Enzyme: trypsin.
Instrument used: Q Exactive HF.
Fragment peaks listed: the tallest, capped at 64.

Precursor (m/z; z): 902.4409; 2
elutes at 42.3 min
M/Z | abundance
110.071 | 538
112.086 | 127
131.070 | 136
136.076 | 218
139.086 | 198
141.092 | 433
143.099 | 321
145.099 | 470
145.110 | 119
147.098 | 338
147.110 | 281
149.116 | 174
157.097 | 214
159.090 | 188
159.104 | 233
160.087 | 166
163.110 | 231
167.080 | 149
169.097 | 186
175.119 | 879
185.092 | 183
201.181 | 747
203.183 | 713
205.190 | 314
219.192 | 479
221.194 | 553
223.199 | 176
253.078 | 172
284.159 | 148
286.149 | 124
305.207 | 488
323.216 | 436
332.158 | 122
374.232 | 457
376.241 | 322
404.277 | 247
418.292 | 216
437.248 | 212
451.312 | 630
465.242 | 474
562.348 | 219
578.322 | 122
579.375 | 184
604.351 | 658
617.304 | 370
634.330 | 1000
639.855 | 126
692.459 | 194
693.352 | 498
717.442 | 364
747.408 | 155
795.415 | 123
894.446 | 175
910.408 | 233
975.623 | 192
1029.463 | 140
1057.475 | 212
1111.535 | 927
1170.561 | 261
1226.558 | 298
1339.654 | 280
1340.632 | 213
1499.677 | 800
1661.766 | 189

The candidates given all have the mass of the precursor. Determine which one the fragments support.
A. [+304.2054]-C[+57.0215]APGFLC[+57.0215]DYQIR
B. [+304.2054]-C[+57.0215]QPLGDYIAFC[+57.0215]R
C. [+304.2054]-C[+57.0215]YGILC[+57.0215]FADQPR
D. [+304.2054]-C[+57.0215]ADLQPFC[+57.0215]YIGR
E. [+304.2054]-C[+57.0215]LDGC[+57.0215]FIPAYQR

Option: E; peptide: [+304.2054]-C[+57.0215]LDGC[+57.0215]FIPAYQR.

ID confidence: 99%
What each peak is: 634.330 y5, 1111.535 y9, 175.119 y1, 693.352 b3, 465.242 b1, 617.304 y5-NH3, 1226.558 y10, 1339.654 y11, 1170.561 b7, 910.408 b5, 136.076 Y immonium, 437.248 a1, 1057.475 b6, 747.408 y6, 112.086 R-NH3 immonium, 286.149 y2-NH3, 332.158 int. PAY, 578.322 b2